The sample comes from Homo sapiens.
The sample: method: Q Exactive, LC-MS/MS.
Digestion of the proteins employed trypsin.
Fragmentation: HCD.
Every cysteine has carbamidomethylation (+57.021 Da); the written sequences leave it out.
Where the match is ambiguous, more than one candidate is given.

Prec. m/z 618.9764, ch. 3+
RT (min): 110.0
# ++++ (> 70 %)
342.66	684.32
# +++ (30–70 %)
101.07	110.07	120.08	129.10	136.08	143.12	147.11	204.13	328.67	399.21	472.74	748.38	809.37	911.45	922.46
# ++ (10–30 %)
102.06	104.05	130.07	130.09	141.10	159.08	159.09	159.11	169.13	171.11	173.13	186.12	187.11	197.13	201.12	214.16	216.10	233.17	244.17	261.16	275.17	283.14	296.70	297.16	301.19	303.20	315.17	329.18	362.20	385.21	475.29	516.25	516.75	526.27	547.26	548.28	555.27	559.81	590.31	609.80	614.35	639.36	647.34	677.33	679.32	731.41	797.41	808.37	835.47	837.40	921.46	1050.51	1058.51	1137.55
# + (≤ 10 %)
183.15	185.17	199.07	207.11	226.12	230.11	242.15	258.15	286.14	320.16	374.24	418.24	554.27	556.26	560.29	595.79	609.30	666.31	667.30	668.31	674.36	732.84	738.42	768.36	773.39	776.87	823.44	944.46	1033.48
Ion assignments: 147.11 = y1; 204.13 = y2; 303.20 = y3; 374.24 = y4; 475.29 = y5; 590.31 = y6; 647.34 = y7; 748.38 = y8; 911.45 = y9; 1058.51 = y10; 547.26 = b4; 684.32 = b5; 342.66 = b5++; 797.41 = b6; 399.21 = b6++; 472.74 = b7++; 554.27 = b8++; 776.87 = b13++; 129.10 = y1-H2O; 130.09 = y1-NH3; 186.12 = y2-H2O; 187.11 = y2-NH3; 315.17 = y7-H2O++; 666.31 = b5-H2O; 667.30 = b5-NH3; 595.79 = b9-H2O++; 732.84 = b12-NH3++; 101.07 = a1; 143.12 = int(AV-CO); 159.08 = int(TG); 171.11 = int(AV); 233.17 = int(IF-CO); 261.16 = int(IF); 556.26 = int(RFDH); 110.07 = imm. H; 120.08 = imm. F; 136.08 = imm. Y
First choice: QRFDHIFYTGN(deam)TAVGK
Posterior probability: 99%
Other contenders: none close
Modified residues: deamidation on N11
Chemical formula: C84H123N23O25
Theoretical neutral mass: 1853.9060 Da
Mass error: +0.7 ppm
Bond coverage: 12 of 15
Observed mass: 1853.907 Da
Order taken from the database: Q1-D4